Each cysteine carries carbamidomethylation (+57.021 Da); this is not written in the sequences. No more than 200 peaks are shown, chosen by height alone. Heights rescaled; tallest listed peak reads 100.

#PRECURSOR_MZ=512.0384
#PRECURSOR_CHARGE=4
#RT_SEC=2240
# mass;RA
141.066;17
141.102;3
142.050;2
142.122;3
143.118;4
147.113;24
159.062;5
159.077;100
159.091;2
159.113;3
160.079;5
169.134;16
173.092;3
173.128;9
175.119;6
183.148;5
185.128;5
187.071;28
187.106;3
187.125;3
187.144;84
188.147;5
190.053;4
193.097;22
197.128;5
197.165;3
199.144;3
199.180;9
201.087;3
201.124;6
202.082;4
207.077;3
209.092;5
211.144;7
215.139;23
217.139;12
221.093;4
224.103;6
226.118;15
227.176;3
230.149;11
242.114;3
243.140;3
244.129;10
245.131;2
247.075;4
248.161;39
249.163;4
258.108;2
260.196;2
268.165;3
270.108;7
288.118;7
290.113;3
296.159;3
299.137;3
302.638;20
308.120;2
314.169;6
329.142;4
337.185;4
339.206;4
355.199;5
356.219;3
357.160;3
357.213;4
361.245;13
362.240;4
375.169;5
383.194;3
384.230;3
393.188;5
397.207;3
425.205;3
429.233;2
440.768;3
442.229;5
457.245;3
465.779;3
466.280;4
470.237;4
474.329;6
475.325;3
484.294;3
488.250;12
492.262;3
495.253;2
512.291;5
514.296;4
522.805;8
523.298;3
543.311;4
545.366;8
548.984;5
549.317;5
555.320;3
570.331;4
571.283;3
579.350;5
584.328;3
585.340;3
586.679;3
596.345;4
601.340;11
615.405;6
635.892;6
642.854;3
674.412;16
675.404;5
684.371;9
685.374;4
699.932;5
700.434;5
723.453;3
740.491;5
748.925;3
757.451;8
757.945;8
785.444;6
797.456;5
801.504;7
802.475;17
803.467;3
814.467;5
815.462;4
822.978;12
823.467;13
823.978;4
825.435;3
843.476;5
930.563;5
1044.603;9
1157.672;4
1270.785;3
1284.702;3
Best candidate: DATLMDKLINKQEALITK [99%]
Mods: none
Calculated mass: 2044.1238 Da
Precursor error: +0.3 ppm
Share of listed intensity explained: 59%
Source protein: Spectrin beta chain (EmuJ_000849000, A0A068YF82)
Residues the ladder does not order: D1-A2
Explained peaks: 147.113 y1; 159.077 a2; 160.079 a2 M+1; 173.092 internal AT; 185.128 internal AL; 187.071 b2; 187.144 internal TL-CO; 188.147 internal TL-CO M+1; 197.128 internal TL-H2O; 199.180 internal LI-CO; 201.087 internal EA; 215.139 internal TL; 217.139 internal LM-CO; 227.176 internal LI; 230.149 y2-H2O; 244.129 internal DK; 245.131 internal LM; 247.075 internal MD; 248.161 y2; 249.163 y2 M+1; 258.108 internal QE; 270.108 b3-H2O; 288.118 b3; 296.159 internal EAL-H2O; 314.169 internal EAL; 357.213 internal DKL; 361.245 y3; 375.169 internal MDK; 383.194 b4-H2O; 442.229 internal QEAL; 465.779 y8++; 466.280 y8++ M+1; 474.329 y4; 492.262 b9-H2O++; 514.296 y9-NH3++; 522.805 y9++; 545.366 y5; 548.984 y14+++; 549.317 y14+++ M+1; 579.350 y10++; 586.679 y15+++; 635.892 y11++; 674.412 y6; 699.932 y12++; 700.434 y12++ M+1; 757.451 y13++; 785.444 y7-NH3; 802.475 y7; 814.467 y14-NH3++; 822.978 y14++; 930.563 y8; 1044.603 y9; 1270.785 y11

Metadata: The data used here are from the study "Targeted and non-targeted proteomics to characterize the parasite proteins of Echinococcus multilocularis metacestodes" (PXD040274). The sample comes from Echinococcus multilocularis. Sample conditions: material: metacestode vesicle tissue; method: nanoLC C18, Q Exactive, data-dependent label-free. Digestion of the proteins employed trypsin. Tandem mass spectra were obtained by HCD.